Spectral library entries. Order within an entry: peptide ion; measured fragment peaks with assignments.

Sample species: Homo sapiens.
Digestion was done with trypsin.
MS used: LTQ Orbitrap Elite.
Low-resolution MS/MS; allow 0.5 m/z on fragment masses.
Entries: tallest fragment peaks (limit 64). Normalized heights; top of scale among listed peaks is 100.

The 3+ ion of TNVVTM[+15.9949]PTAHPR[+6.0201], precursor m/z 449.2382
```
132.9 [3.2],
145.1 [2.6],
151.2 [2.1],
173.1 [3.3],
181.0 [4.8] y1,
185.0 [4.9],
186.0 [1.8],
187.0 [1.2],
199.1 [1.6],
211.0 [2.8],
213.0 [3.9],
216.0 [11.3] b2,
216.9 [1.2],
227.1 [1.2],
228.1 [2.6],
229.0 [1.2],
230.0 [1.3],
235.1 [2.4],
242.0 [2.8],
243.0 [1.6],
246.2 [1.4],
249.1 [2.1],
252.1 [3.7],
260.1 [3.1] y2-H2O,
264.2 [3.1],
294.1 [2.6],
298.1 [2.7] b3-NH3,
315.1 [6.9] b3,
342.5 [4.9],
369.4 [6.3],
371.6 [8.3],
392.1 [15.1],
416.7 [21.3] y7^2+,
431.5 [30.0],
437.4 [22.2],
439.3 [39.3],
440.1 [100.0],
442.4 [14.0],
466.6 [19.9] y8^2+ or b9^2+,
516.2 [42.3] y9^2+,
517.0 [5.2],
533.7 [4.0],
542.2 [3.8],
543.8 [12.0],
551.2 [6.3],
565.9 [43.5] y10^2+,
572.0 [4.3],
601.3 [13.5],
602.0 [3.3],
607.7 [3.4],
622.4 [3.4],
629.8 [3.2],
653.2 [5.0],
670.4 [6.2],
683.3 [10.0],
684.3 [9.8],
686.3 [4.5],
711.4 [2.5],
724.3 [11.5],
725.3 [3.7],
746.4 [1.8],
747.3 [1.3],
783.3 [1.9],
784.3 [1.3]
```
ID confidence: almost certain

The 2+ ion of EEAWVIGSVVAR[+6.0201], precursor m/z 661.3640
```
215.0 [3.4],
243.2 [6.0],
252.1 [2.8] y2,
258.0 [2.5],
284.0 [2.9],
312.3 [2.9],
330.1 [3.2] b3,
351.4 [5.3] y3,
353.1 [4.7],
354.2 [3.1],
358.1 [3.3],
398.2 [2.5],
409.2 [3.7],
415.4 [2.3],
438.4 [3.2],
450.4 [6.6] y4,
460.3 [3.0],
466.3 [4.7],
470.2 [5.1],
480.2 [3.4],
488.1 [3.9],
498.2 [13.2] b4-H2O,
516.2 [5.9] b4,
532.4 [5.9] y10^2+,
537.3 [11.7] y5,
546.3 [6.8],
579.7 [10.8],
594.3 [49.7] y6,
597.4 [23.2],
615.4 [15.7] b5,
642.4 [17.9],
643.4 [35.5],
649.1 [30.9],
651.8 [26.9],
652.5 [15.7],
704.5 [5.2],
707.5 [48.3] y7,
708.4 [6.2] y7 isotope,
709.4 [5.2],
710.4 [11.0] b6-H2O,
728.4 [14.8] b6,
741.4 [6.1],
787.7 [15.0],
792.1 [5.9],
803.4 [8.3],
805.4 [6.0],
806.5 [31.5] y8,
835.7 [27.5],
836.5 [13.7],
860.7 [9.9],
868.5 [17.5],
869.3 [100.0],
870.1 [14.4],
870.8 [11.1],
919.5 [7.0],
920.3 [5.1],
925.4 [4.9],
933.8 [15.2],
949.6 [3.6],
963.6 [3.8],
971.4 [3.3] b9,
992.7 [8.5] y9,
1063.7 [6.7] y10,
1141.5 [2.4] b11
```
ID confidence: almost certain